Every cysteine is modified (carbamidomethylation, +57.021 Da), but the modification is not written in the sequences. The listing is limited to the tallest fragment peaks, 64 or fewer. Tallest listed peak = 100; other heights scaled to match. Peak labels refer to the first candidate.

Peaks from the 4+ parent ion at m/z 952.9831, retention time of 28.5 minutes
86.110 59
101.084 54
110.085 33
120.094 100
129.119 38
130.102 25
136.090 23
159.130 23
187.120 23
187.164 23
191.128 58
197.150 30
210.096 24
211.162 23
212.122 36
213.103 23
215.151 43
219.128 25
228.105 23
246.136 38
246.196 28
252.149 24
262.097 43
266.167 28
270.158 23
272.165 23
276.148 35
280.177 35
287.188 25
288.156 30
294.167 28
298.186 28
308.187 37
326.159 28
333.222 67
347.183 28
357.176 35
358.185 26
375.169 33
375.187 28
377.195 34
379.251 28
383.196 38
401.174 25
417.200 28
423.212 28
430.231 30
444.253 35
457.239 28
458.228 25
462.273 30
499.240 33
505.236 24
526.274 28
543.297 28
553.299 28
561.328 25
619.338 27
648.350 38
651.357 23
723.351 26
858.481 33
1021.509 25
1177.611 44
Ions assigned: {"333.222": "y3", "1177.611": "y11", "648.350": "y6", "444.253": "y4-H2O", "858.481": "y8", "462.273": "y4", "347.183": "b3", "543.297": "b5-H2O", "561.328": "y5", "272.165": "y5-H2O 2+"}
Leading candidate: AFQTLGVFGTSVITCITAQNTQGVHGVYPLSVESVK (60%); none of these (40%)

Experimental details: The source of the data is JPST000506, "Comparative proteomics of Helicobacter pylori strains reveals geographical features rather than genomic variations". Conditions of this sample: organism: Helicobacter pylori. For digestion, trypsin was used.